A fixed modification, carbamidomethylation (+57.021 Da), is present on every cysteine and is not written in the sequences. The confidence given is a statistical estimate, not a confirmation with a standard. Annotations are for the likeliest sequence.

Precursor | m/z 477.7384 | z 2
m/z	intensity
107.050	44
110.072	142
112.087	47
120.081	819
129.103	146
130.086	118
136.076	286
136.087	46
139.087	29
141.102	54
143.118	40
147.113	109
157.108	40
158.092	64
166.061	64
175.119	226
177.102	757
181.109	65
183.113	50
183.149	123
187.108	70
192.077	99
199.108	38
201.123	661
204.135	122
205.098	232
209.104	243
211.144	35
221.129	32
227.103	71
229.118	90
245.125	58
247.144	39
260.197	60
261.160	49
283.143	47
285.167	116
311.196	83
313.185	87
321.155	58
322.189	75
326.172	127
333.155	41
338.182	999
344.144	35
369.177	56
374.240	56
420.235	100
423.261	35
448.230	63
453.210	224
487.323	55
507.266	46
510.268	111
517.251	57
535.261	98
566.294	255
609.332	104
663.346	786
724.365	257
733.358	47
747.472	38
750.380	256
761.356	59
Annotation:
112.087 imm(R-NH3)
120.081 imm(F)
136.076 imm(Y)
157.108 y1-H2O+
158.092 y1-NH3+
175.119 y1+
177.102 a2+
183.149 int PL-CO
201.123 int LD-CO
205.098 b2+
211.144 int PL
229.118 int LD
321.155 y2-NH3+
326.172 int PLD
338.182 y2+
453.210 y3+
566.294 y4+
663.346 y5+
733.358 y6-NH3+
750.380 y6+
Proposed sequence: GFSPLDYR
Estimated probability: 99%
Modifications: none; Monoisotopic mass: 953.4607 Da; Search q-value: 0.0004; Protein: Cysteine--tRNA ligase (cysS, S5ZYS9); Measured neutral mass: 953.462 Da
Apparently also in the isolation window: RQYSPEVFYLK, 3+, precursor 477.26. Ions: y1+ 147.113, y2+ 260.197, b2+ 285.167, y3+ 423.261, b3+ 448.230, b4+ 535.261, b6+ 761.356

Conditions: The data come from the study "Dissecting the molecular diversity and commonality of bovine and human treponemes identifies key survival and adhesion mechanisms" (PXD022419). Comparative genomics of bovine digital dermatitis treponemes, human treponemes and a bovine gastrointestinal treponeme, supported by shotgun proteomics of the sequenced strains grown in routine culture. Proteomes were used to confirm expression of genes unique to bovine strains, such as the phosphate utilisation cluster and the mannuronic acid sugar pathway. Sample conditions: organism: Treponema pedis; material: cell pellet. Digested with trypsin. Source instrument: Q Exactive.